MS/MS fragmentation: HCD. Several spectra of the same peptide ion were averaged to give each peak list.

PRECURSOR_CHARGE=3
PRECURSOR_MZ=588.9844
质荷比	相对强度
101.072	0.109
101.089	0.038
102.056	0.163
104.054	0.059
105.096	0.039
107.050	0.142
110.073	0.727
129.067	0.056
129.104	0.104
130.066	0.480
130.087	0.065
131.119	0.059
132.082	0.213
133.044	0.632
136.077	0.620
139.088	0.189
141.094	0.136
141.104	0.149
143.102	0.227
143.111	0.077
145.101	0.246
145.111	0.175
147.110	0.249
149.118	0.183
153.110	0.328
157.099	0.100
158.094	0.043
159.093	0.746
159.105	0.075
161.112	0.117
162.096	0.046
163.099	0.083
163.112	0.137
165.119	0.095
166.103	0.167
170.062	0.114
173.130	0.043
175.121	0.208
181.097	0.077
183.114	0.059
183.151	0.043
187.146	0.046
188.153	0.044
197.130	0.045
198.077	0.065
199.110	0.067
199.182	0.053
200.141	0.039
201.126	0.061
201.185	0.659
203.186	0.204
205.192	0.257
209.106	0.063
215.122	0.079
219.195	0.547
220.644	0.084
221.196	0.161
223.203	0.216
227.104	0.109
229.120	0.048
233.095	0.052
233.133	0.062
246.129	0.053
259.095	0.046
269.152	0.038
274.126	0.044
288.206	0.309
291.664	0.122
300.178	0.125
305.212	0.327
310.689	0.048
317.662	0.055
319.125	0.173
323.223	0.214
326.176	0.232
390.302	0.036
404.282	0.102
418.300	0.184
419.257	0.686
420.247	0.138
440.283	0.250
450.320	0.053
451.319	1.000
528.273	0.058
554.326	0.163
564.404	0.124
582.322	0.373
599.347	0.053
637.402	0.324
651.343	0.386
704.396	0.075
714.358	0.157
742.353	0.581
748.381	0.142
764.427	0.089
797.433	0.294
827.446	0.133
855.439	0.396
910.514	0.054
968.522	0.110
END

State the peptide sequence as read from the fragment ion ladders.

From precursor m/z 588.9844 and charge 3+, the neutral mass comes to 1763.931 Da.

y series, read from the C-terminus, beginning at water plus a proton (19.018):
y1 451.319: +432.301 = K(+304.21)
y2 637.402: +186.083 = W
y ion 797.433: +160.031 = possibly C + G
y ion 910.514: +113.081 = L/I
Step from the last y ion to MH+: 854.42 = a gap that this step does not resolve

b ladder (N-terminus first), start = proton (1.007):
b1 419.257: +418.250 = N with the terminal +304.21
b2 582.322: +163.065 = Y
b ion 742.353: +160.031 = possibly C + G
b ion 855.439: +113.086 = L/I
b ion 968.522: +113.083 = L/I
Step from the last b ion to MH+ less water: 778.41 = a gap that this step does not resolve

That gives [iTRAQ8plex]-NY[160.031]LL[160.031]WK[iTRAQ8plex]; these steps do not settle the rest. Read L as L or I.

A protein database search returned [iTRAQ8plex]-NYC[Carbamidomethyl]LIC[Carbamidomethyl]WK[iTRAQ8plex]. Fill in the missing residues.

Gap 160.031 -> C[Carbamidomethyl] (160.031)
Gap 160.031 -> C[Carbamidomethyl] (160.031)
Peptide mass: 1763.931 Da (calculated).

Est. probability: 99%
Labelled peaks: 451.319 = y1, 637.402 = y2, 797.433 = y3, 910.514 = y4, 419.257 = b1, 582.322 = b2, 742.353 = b3, 855.439 = b4, 968.522 = b5, 310.689 = y2-NH3++, 554.326 = a2, 714.358 = a3, 827.446 = a4, 133.044 = Imm-C(cam), 136.077 = Imm-Y, 159.093 = Imm-W, 305.212 = cleaved tag